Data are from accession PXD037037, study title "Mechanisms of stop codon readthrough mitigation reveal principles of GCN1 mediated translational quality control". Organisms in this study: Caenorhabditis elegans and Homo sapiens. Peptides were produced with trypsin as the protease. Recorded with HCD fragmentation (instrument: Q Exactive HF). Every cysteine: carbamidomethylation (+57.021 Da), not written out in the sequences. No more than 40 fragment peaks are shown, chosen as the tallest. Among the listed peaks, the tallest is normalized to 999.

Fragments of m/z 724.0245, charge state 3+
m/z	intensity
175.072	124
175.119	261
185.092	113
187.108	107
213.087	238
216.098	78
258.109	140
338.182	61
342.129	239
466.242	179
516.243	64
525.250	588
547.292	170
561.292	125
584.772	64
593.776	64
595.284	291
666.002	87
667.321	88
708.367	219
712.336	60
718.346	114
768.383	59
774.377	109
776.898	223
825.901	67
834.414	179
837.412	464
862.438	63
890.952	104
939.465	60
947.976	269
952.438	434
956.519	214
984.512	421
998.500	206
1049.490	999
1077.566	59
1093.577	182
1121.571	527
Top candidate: SSTNLDRPLHPDEIEQYR (prob. 0.99)
Calculated mass: 2169.0451 Da | Mass error: +3.0 ppm | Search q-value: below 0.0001 | Order not shown by the fragments: P8-L9
Identified fragments:
y8: 1049.490
y8²⁺: 525.250
b10: 1121.571
y6: 837.412
y7: 952.438
b9: 984.512
y4: 595.284
y15²⁺: 947.976
y1: 175.119
internal PDE: 342.129
internal PD: 213.087
y12²⁺: 776.898
y5: 708.367
a9: 956.519
y16²⁺: 998.500
a10: 1093.577
y13²⁺: 834.414
y3: 466.242
b3-H2O: 258.109
b10²⁺: 561.292
b2: 175.072
p-NH3³⁺: 718.346
internal PD-CO: 185.092
b7: 774.377
y14²⁺: 890.952
y16³⁺: 666.002
internal TN: 216.098
y13-NH3²⁺: 825.901
y9²⁺: 593.776
y8-H2O²⁺: 516.243
y9-H2O²⁺: 584.772
y2: 338.182
y15-NH3²⁺: 939.465
y12-NH3²⁺: 768.383